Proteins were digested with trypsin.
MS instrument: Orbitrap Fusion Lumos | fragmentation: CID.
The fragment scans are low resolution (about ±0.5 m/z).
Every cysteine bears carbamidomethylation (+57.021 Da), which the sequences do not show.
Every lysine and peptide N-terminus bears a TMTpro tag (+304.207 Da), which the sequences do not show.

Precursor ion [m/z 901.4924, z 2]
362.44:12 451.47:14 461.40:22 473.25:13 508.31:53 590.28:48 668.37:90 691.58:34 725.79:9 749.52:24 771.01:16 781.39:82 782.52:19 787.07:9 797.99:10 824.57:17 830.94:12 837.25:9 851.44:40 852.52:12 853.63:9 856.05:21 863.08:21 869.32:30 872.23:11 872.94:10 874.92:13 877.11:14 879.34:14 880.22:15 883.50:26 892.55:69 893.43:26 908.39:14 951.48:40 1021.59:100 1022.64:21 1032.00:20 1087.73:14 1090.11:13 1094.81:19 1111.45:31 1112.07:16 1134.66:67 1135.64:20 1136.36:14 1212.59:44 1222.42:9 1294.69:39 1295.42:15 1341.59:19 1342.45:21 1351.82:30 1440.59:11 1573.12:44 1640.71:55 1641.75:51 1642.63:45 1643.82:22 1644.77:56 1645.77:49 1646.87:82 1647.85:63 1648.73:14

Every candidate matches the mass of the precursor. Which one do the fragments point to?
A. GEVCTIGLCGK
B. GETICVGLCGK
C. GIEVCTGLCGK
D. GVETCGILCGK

The answer is D. Matched ions (b and y): 14 for A, 10 for B, 11 for C and 19 for D.

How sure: 99%
Identified fragments: 362.44 (b1), 451.47 (y1), 461.40 (b2), 508.31 (y2), 590.28 (b3), 668.37 (y3), 691.58 (b4), 781.39 (y4), 782.52 (y4 13C), 851.44 (b5), 852.52 (b5 13C), 892.55 (p-18^2), 908.39 (b6), 951.48 (y6), 1021.59 (b7), 1022.64 (b7 13C), 1111.45 (y7), 1134.66 (b8), 1135.64 (b8 13C), 1212.59 (y8), 1294.69 (b9), 1341.59 (y9), 1351.82 (b10), 1440.59 (y10)